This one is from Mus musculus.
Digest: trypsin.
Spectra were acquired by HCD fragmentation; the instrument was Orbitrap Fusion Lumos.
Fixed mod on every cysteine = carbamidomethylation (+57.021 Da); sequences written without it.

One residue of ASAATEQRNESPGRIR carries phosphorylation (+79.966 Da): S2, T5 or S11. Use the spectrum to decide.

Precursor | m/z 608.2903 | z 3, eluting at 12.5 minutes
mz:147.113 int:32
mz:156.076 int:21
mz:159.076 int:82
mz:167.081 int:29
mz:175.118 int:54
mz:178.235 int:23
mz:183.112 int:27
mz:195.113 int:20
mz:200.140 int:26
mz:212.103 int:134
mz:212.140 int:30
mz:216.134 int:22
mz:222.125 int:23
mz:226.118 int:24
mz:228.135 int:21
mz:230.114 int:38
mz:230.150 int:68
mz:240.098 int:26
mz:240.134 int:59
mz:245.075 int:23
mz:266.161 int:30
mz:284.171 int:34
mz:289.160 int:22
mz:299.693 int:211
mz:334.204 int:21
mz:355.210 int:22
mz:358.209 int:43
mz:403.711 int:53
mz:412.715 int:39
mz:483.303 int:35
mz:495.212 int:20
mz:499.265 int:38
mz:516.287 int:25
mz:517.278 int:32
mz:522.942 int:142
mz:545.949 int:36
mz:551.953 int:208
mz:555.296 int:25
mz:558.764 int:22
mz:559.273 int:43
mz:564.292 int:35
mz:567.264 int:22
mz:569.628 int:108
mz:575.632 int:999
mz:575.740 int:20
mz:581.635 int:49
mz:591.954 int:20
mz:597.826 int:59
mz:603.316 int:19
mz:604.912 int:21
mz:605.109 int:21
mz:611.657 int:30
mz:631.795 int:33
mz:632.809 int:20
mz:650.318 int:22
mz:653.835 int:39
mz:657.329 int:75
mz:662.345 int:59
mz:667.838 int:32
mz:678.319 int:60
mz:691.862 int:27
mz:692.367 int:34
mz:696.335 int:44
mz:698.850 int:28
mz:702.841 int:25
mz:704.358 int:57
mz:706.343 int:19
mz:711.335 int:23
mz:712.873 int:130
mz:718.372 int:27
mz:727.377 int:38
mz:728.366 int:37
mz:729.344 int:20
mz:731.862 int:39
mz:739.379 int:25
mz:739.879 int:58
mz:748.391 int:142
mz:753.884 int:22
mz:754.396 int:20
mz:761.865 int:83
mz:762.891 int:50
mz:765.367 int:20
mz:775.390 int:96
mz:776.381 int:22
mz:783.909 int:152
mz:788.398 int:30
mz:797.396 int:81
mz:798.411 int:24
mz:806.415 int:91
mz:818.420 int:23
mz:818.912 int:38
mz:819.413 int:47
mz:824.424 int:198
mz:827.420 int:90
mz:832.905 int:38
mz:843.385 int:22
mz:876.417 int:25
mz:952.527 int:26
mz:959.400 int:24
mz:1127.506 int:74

The modification is assigned to S11: ASAATEQRNES[Phospho]PGRIR. It is S11, and not T5, that fits y11²⁺ at 711.335 and y6 at 765.367. Localization to S11 is in line with b2 at 159.076, y12²⁺ at 761.865 and y14²⁺ at 832.905; localization to S2 is not.

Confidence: 99%
Ion assignments: y1 175.12, y5²⁺ 299.69, y6 765.37, y11²⁺ 711.34, y12²⁺ 761.87, y14²⁺ 832.91, y15²⁺ 876.42, b2 159.08, b3 230.11, y6-H3PO4²⁺ 334.20, y10-H3PO4²⁺ 597.83, y11-H3PO4²⁺ 662.35, y12-H3PO4²⁺ 712.87, y13-H3PO4²⁺ 748.39, y14-H3PO4²⁺ 783.91, y15-H3PO4²⁺ 827.42, b3-H2O 212.10, b8-H2O 797.40, b11-H3PO4 1127.51, prec-H3PO4³⁺ 575.63